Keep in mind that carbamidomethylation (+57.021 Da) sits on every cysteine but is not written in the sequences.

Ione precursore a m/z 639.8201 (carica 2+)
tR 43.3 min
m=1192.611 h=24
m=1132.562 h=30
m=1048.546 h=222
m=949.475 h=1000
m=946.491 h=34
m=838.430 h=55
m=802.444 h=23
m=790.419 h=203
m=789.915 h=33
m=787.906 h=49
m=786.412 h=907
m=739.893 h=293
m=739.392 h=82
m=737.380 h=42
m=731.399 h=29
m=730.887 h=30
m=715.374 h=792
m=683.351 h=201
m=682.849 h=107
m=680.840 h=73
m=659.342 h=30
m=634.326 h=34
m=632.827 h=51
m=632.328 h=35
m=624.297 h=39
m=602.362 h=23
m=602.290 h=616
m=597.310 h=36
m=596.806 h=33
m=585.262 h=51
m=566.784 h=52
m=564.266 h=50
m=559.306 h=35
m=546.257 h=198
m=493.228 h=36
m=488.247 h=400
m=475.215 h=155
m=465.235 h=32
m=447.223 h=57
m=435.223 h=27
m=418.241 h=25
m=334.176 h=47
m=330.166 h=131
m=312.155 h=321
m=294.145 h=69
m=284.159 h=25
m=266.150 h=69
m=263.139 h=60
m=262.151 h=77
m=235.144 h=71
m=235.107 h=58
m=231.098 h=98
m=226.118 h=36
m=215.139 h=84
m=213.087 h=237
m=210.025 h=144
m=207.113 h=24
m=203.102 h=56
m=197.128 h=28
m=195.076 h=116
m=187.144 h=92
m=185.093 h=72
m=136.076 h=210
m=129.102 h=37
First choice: ETVYAINPESR
Confidence in the match: 99%
Monoisotopic mass: 1277.6252 Da; Cleavages seen: 7 of 10; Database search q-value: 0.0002; From protein: Pyrrolo-quinoline quinone repeat domain-containing protein (cbdbA1016, A0A916KMR9); Location: 352-362; Residues the ladder does not order: E1-T2, P8-E9, S10-R11
Assignments: {"y8": 949.475, "y7": 786.412, "y6": 715.374, "y5": 602.290, "y4": 488.247, "b3-H2O": 312.155, "b2-H2O": 213.087, "y9": 1048.546, "imm. Y": 136.076, "b5-H2O": 546.257, "b4-H2O": 475.215, "b3": 330.166, "b2": 231.098, "y2": 262.151, "VY-CO internal": 235.144, "VY internal": 263.139, "YA internal": 235.107, "a2": 203.102, "y10-NH3++": 566.784, "y5-NH3": 585.262, "b5": 564.266, "VYA internal": 334.176, "b4": 493.228, "a4": 465.235, "y10-NH3": 1132.562, "b6-H2O": 659.342, "TVYA internal": 435.223, "YA-CO internal": 207.113}
Another precursor seems to contribute: DKTTIIDGEGSAEAIKDR [z=3] - y3 418.241, b5 559.306, y5 602.362, y7 802.444, y9 946.491

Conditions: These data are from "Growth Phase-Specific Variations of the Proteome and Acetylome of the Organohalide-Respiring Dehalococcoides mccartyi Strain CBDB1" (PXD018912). Organism of origin: Dehalococcoides mccartyi CBDB1. The enzyme used for digestion was trypsin.